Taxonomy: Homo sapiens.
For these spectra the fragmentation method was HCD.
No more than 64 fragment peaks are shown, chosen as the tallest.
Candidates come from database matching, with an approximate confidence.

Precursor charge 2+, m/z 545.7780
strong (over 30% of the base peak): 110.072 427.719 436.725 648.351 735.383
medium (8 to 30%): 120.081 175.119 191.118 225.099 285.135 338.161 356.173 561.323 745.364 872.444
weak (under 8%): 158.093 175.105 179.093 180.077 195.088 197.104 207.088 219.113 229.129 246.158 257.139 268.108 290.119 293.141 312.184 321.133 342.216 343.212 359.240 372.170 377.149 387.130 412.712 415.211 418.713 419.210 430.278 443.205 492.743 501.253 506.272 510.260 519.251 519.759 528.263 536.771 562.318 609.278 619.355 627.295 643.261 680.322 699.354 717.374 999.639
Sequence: AFHSSMALAR (99%)
Formula: C47H75N15O13S
Calculated monoisotopic mass: 1089.5389 Da
Precursor error: +2.3 ppm
Share of listed intensity explained: 88%
Protein: Transcriptional enhancer factor TEF-3 (TEAD4, Q15561)
Observed mass: 1089.541 Da
Residues the ladder does not order: none
Fragment annotation: 110.07 [imm H], 120.08 [imm F], 158.09 [y1-NH3], 175.12 [y1], 191.12 [a2], 197.10 [int. HS-CO], 207.09 [int. HS-H2O], 219.11 [b2], 225.10 [int. HS], 229.13 [y2-NH3], 246.16 [y2], 257.14 [int. FH-CO], 285.14 [int. FH], 290.12 [int. SMA], 338.16 [b3-H2O], 342.22 [y3-NH3], 356.17 [b3], 359.24 [y3], 372.17 [int. FHS], 377.15 [int. SSMA], 415.21 [a4], 427.72 [y8-H2O 2+], 430.28 [y4], 436.73 [y8 2+], 443.21 [b4], 501.25 [y9-H2O 2+], 510.26 [y9 2+], 536.77 [precursor-H2O 2+], 561.32 [y5], 643.26 [b6-H2O], 648.35 [y6], 717.37 [y7-H2O], 735.38 [y7], 872.44 [y8]